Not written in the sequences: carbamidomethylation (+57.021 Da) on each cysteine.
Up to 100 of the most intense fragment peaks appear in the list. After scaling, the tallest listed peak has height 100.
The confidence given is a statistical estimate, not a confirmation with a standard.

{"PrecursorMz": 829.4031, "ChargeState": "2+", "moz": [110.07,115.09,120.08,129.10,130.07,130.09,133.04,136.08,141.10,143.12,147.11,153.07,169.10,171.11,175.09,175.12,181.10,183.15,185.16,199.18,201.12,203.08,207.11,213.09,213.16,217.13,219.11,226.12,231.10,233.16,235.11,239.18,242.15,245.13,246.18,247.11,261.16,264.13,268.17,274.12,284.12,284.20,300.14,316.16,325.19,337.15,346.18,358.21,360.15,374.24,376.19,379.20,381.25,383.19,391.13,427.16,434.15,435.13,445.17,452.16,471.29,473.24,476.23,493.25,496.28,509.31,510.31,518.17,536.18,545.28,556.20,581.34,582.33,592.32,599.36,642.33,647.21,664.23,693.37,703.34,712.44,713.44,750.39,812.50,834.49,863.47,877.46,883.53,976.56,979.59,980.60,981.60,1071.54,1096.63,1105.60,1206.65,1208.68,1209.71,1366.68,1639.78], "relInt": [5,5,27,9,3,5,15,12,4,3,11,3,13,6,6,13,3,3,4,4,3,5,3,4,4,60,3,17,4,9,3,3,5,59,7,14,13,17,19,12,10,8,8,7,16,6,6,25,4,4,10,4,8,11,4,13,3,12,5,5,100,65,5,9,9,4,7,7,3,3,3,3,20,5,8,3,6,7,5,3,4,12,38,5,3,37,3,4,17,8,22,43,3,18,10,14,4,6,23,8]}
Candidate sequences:
- QYCTEILGTVFGNR: confident, 99%
Mods: only the fixed ones
Formula: C72H112N20O23S
Mass error: -0.8 ppm
Share of listed intensity explained: 27%
Backbone bonds with an ion: 11 of 13
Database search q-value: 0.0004
Order taken from the database: Q1-Y2, G12-N13
Peak labels: 175.12 (y_1 +R), 346.18 (y_3 +GN), 493.25 (y_4 +F), 592.32 (y_5 +V), 693.37 (y_6 +T), 750.39 (y_7 +G), 863.47 (y_8 +L), 976.56 (y_9 +I), 1105.60 (y_10 +E), 1206.65 (y_11 +T), 1366.68 (y_12 +C), 452.16 (b_3 +QYC), 476.23 (y_4-NH3), 274.12 (b_2-H2O), 434.15 (b_3-H2O), 435.13 (b_3-NH3), 536.18 (b_4-NH3), 664.23 (b_5-H2O), 264.13 (a_2), 284.20 (int(ILG)), 120.08 (imm F), 133.04 (imm C(cam)), 136.08 (imm Y)

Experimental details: The study covers Spodoptera frugiperda and Trichoplusia ni. Digest: trypsin. Processing: isotope clusters collapsed and converted to charge 1; other peaks left as measured.